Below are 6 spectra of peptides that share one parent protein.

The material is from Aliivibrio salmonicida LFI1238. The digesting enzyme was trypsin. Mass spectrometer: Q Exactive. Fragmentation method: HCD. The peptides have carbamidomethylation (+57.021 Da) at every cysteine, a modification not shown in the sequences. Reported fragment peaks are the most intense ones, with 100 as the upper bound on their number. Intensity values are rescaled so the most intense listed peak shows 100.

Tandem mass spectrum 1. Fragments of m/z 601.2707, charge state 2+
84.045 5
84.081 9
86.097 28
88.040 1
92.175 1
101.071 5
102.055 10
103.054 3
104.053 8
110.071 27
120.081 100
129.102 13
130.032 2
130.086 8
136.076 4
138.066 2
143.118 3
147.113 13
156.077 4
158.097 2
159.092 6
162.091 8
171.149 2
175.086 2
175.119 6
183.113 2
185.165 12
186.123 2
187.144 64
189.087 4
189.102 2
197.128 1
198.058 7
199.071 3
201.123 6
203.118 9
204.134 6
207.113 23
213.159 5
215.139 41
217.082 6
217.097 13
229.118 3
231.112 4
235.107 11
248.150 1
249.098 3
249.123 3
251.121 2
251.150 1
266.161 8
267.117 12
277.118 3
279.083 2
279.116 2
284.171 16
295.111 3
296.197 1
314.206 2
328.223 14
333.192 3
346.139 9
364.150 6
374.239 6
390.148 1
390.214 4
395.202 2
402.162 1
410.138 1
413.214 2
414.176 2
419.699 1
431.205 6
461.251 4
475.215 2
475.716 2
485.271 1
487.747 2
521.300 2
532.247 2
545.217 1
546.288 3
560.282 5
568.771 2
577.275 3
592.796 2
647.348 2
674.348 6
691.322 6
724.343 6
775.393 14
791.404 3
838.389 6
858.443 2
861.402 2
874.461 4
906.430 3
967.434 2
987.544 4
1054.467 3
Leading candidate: FSEFMFEHK
Certainty: 99%
Explained peaks:
147.113: y1
284.171: y2
413.214: y3
560.282: y4
691.322: y5
838.389: y6
419.699: y6++
967.434: y7
1054.467: y8
235.107: b2
364.150: b3
129.102: y1-H2O
130.086: y1-NH3
266.161: y2-H2O
395.202: y3-H2O
475.215: y7-H2O++
217.097: b2-H2O
346.139: b3-H2O
207.113: a2
414.176: int FEH
545.217: int MFEH
84.045: imm E-H2O
84.081: imm K-NH3
102.055: imm E
104.053: imm M
110.071: imm H
120.081: imm F
475.716: y7-H2O++ isotope
Probably mixed in: TILVTGAGDGIGK, charge 2, m/z 601.34; its peaks: y2 204.134, b2 215.139, b3 328.223, y4 374.239, y6 546.288, y8 674.348, y9 775.393, y10 874.461, y11 987.544

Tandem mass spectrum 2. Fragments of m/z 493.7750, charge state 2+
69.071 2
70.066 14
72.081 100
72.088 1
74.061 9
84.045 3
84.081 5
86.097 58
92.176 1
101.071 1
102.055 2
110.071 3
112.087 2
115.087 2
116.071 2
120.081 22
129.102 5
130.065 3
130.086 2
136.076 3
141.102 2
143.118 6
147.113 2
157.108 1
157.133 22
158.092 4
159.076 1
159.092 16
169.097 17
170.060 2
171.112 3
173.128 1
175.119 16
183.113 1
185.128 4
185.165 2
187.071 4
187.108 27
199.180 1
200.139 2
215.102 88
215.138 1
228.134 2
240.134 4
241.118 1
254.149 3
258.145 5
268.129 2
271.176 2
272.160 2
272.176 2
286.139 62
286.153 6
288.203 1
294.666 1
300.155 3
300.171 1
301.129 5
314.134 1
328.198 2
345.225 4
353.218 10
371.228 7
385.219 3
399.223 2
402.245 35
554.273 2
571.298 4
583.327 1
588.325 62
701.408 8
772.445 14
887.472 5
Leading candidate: VDAIWGGLR
Certainty: 99%
Explained peaks:
175.119: y1
288.203: y2
345.225: y3
402.245: y4
588.325: y5
294.666: y5++
701.408: y6
772.445: y7
887.472: y8
215.102: b2
286.139: b3
399.223: b4
157.108: y1-H2O
158.092: y1-NH3
271.176: y2-NH3
328.198: y3-NH3
385.219: y4-NH3
571.298: y5-NH3
286.153: y5-NH3++
268.129: b3-H2O
187.108: a2
258.145: a3
371.228: a4
143.118: int GL-CO
157.133: int AI-CO
159.076: int DA-CO
171.112: int GL
185.128: int AI
187.071: int DA
228.134: int GGL
272.176: int IW-CO
300.155: int DAI
300.171: int IW
301.129: int WGG
72.081: imm V
86.097: imm L/I
112.087: imm R-NH3
159.092: imm W

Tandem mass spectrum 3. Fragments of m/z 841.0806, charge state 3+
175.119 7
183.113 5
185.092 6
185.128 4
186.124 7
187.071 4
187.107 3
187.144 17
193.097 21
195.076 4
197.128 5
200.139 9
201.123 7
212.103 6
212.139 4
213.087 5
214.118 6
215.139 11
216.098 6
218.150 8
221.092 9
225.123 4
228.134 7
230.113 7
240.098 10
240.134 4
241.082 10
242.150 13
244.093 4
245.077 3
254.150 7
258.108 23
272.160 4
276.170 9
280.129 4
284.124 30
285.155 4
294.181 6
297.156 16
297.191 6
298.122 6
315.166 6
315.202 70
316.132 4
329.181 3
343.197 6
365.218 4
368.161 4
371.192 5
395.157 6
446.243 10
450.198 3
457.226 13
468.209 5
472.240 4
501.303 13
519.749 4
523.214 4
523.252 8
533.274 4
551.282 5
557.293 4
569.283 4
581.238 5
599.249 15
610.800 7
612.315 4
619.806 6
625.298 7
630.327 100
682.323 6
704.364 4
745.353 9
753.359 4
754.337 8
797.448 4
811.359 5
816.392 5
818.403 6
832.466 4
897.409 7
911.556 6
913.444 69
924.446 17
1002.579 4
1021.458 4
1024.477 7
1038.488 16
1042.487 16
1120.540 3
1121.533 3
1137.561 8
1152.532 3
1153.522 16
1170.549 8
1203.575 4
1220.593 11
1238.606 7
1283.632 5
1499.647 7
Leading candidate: GYFKEEGLNVTIQEPADPSMPAK
Certainty: 99%
Explained peaks:
218.150: y2
315.202: y3
446.243: y4
533.274: y5
630.327: y6
745.353: y7
816.392: y8
913.444: y9
457.226: y9++
1042.487: y10
1170.549: y11
1283.632: y12
221.092: b2
368.161: b3
625.298: b5
754.337: b6
811.359: b7
924.446: b8
1038.488: b9
519.749: b9++
1137.561: b10
569.283: b10++
1238.606: b11
619.806: b11++
201.123: y2-NH3
297.191: y3-H2O
612.315: y6-H2O
1024.477: y10-H2O
1153.522: y11-NH3
1021.458: b9-NH3
1120.540: b10-NH3
1220.593: b11-H2O
610.800: b11-H2O++
193.097: a2
185.092: int PS
186.124: int NV-CO
187.071: int EG
187.144: int TI-CO
197.128: int TI-H2O
213.087: int DP
214.118: int NV
215.139: int TI
228.134: int LN
230.113: int QE-CO
240.098: int QE-H2O
242.150: int IQ
258.108: int QE
276.170: int FK
284.124: int PAD
285.155: int GLN
298.122: int PSM-H2O
316.132: int PSM
343.197: int TIQ
371.192: int IQE
468.209: int PADPS
472.240: int TIQE
599.249: int PADPSM
Probably mixed in: AKDEADEQEAM[+15.9949]ATLNTKPEDGGFGSAMADAFK, charge 4, m/z 841.13; its peaks: b2 200.139, y2 294.181, b3 315.166, y3 365.218, y5 551.282, y6 682.323, y7 753.359, y9 897.409, y15 1499.647

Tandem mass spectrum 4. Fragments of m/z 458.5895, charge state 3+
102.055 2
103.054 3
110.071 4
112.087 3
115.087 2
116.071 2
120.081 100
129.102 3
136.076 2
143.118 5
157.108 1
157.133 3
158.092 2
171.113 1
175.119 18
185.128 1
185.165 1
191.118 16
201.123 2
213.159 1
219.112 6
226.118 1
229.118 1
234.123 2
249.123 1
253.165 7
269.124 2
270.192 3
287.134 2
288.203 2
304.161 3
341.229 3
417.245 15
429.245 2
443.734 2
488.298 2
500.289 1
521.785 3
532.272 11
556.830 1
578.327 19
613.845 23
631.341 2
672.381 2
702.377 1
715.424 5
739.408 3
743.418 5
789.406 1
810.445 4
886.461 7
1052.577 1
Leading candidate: FALRPSAVDLER
Certainty: 99%
Explained peaks:
175.119: y1
304.161: y2
417.245: y3
532.272: y4
631.341: y5
702.377: y6
789.406: y7
886.461: y8
443.734: y8++
521.785: y9++
578.327: y10++
613.845: y11++
219.112: b2
488.298: b4
672.381: b6
743.418: b7
157.108: y1-H2O
158.092: y1-NH3
287.134: y2-NH3
1052.577: b10-H2O
191.118: a2
715.424: a7
143.118: int AV-CO
157.133: int AL-CO
171.113: int AV
185.128: int AL
201.123: int DL-CO
229.118: int DL
270.192: int LR
341.229: int ALR
102.055: imm E
112.087: imm R-NH3
120.081: imm F

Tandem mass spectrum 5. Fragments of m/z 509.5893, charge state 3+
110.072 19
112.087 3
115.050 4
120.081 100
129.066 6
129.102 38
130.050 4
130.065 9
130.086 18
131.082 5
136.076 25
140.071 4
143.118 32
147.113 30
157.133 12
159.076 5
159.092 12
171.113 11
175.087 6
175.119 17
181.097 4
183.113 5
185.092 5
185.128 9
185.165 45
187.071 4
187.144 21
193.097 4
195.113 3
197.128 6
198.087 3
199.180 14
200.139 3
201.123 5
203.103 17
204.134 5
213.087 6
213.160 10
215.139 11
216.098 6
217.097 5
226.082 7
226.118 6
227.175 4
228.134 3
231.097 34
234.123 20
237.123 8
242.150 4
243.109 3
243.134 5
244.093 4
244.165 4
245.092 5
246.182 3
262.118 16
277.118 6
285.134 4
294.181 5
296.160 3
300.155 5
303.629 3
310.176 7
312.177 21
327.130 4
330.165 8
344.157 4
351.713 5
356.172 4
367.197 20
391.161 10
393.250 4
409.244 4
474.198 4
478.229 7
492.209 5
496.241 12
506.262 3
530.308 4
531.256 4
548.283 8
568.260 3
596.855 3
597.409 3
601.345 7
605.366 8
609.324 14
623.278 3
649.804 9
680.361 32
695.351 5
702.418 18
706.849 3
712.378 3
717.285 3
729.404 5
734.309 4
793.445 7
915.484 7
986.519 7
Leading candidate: NFETNQLALEGYK
Certainty: 99%
Explained peaks:
147.113: y1
310.176: y2
367.197: y3
496.241: y4
609.324: y5
680.361: y6
793.445: y7
262.118: b2
391.161: b3
492.209: b4
734.309: b6
129.102: y1-H2O
130.086: y1-NH3
478.229: y4-H2O
296.160: y5-H2O++
245.092: b2-NH3
474.198: b4-H2O
717.285: b6-NH3
234.123: a2
300.155: int LEG
344.157: int TNQ
120.081: imm F
136.076: imm Y
Probably mixed in: VITEVAWQAHFVK, charge 3, m/z 509.95; its peaks: b2 213.160, y2 246.182, y3 393.250, y4 530.308, y5 601.345, y6 729.404, y7 915.484, y8 986.519

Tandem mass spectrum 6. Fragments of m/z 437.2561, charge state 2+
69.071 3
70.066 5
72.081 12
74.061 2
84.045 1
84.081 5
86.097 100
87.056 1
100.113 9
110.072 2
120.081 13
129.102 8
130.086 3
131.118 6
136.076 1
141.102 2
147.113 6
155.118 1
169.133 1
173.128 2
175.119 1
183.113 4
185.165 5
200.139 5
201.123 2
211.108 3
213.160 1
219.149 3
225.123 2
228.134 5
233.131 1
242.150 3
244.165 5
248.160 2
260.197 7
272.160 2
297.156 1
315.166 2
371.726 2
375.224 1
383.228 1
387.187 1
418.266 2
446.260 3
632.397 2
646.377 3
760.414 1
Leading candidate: INSLADLK
Certainty: 99%
Explained peaks:
147.113: y1
260.197: y2
375.224: y3
446.260: y4
646.377: y6
760.414: y7
228.134: b2
315.166: b3
129.102: y1-H2O
130.086: y1-NH3
211.108: b2-NH3
297.156: b3-H2O
200.139: a2
173.128: int SL-CO
183.113: int SL-H2O
201.123: int SL
272.160: int SLA
387.187: int SLAD
84.081: imm K-NH3
86.097: imm L/I
87.056: imm N

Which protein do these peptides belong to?
Exported protein (VSAL_II0489, B6ERB2).

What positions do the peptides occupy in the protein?
GYFKEEGLNVTIQEPADPSMPAK (50-72), INSLADLK (121-128), VDAIWGGLR (176-184), NFETNQLALEGYK (185-197), FALRPSAVDLER (277-288), FSEFMFEHK (292-300).

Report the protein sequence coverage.
The coverage comes to 74 of 315 residues, or 23%.